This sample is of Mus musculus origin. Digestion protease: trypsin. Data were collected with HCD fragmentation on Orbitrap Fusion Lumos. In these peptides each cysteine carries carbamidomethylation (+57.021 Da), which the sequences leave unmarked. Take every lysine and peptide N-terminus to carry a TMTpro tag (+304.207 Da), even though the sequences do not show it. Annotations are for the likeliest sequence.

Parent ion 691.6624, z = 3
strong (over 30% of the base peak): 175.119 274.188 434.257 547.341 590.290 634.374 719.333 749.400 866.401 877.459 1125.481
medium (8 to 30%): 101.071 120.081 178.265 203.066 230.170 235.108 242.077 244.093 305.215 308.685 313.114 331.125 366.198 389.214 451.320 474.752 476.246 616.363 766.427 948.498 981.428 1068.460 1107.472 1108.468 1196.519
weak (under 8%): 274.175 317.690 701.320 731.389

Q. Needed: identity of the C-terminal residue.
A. It is arginine (R).

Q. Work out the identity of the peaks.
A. 175.119 y1 | 274.188 y2 | 389.214 y3 | 476.246 y4 | 590.290 y5 | 719.333 y6 | 866.401 y7 | 981.428 y8 | 1068.460 y9 | 1125.481 y10 | 1196.519 y11 | 434.257 b1 | 547.341 b2 | 634.374 b3 | 749.400 b4 | 877.459 b5 | 948.498 b6 | 701.320 y6-H2O | 1107.472 y10-H2O | 616.363 b3-H2O | 731.389 b4-H2O | 203.066 int. SD | 244.093 int. DQ | 313.114 int. SDQ-H2O | 331.125 int. SDQ | 101.071 immonium Q | 120.081 immonium F | 305.215 tag ion | 1108.468 y10-H2O isotope

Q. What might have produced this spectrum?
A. ELSDQAGSDFENSDVR
Certainty: 99%

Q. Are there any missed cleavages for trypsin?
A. No, none.

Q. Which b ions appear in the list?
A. b1, b2, b3, b4, b5 and b6.